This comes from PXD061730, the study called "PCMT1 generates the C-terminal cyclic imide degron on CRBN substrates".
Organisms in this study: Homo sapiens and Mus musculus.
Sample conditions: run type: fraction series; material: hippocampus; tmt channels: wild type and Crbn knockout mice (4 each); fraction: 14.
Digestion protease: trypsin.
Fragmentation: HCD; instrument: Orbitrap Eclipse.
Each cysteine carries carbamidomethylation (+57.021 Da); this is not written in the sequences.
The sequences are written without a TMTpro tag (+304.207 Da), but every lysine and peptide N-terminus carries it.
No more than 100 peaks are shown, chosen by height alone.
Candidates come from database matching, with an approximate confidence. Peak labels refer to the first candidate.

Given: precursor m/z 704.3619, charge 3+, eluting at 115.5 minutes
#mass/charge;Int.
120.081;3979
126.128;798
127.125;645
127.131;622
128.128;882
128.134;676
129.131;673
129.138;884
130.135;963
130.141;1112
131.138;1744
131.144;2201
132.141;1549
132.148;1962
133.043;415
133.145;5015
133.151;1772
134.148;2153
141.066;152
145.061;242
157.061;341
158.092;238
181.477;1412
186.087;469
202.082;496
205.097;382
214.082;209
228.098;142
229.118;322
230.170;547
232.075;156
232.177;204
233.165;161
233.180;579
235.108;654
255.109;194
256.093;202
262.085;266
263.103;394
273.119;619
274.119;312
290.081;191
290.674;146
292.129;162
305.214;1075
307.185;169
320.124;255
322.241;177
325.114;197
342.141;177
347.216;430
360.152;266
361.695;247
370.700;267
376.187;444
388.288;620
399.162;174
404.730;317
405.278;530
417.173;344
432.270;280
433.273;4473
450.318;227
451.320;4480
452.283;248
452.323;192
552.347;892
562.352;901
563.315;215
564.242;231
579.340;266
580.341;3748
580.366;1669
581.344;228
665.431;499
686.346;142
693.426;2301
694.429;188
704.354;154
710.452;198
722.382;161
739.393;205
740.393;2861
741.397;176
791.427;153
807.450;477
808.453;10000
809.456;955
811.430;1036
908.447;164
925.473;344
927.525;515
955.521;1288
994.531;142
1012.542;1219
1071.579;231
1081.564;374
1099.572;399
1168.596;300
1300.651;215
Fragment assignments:
y1	451.320
y2	580.366
y3	740.393
y3^2	370.700
y4	811.430
y5	925.473
b1	433.273
b2	580.341
b3	693.426
b4	808.453
b5	955.521
b6	1012.542
b7	1099.572
b9	1300.651
y2-H2O	562.352
y3-H2O	722.382
y3-H2O^2	361.695
y5-NH3	908.447
b2-NH3	563.315
b4-NH3	791.427
b6-H2O	994.531
b7-H2O	1081.564
b8-H2O	1168.596
a1	405.278
a2	552.347
a3	665.431
a5	927.525
a7	1071.579
internal-GS	145.061
internal-NA-CO	158.092
internal-NA	186.087
internal-SN	202.082
internal-FG	205.097
internal-LD	229.118
internal-AC	232.075
internal-DF-CO	235.108
internal-SNA-H2O	255.109
internal-CE-CO	262.085
internal-DF	263.103
internal-SNA	273.119
internal-FGS-H2O	274.119
internal-CE	290.081
internal-FGS	292.129
internal-DFG	320.124
internal-SSNA	360.152
internal-FLD	376.187
immonium F	120.081
immonium C(cam)	133.043
intact tag	305.214
reporter ion	126.128
reporter ion	127.125
reporter ion	127.131
reporter ion	128.128
reporter ion	128.134
reporter ion	129.131
reporter ion	129.138
reporter ion	130.135
reporter ion	130.141
reporter ion	131.138
reporter ion	131.144
reporter ion	132.141
reporter ion	132.148
reporter ion	133.145
reporter ion	133.151
reporter ion	134.148
y1 13C	452.323
b2 13C	581.344
b3 13C	694.429
y3 13C	741.397
b4 13C	809.456
Candidate: QFLDFGSSNACEK
Conf.: 0.99
Modifications: only the fixed ones; Calculated mass: 2110.0650 Da; Share of listed intensity explained: 89%; Bonds covered: 12 of 12; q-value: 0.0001; Precursor neutral mass: 2110.064 Da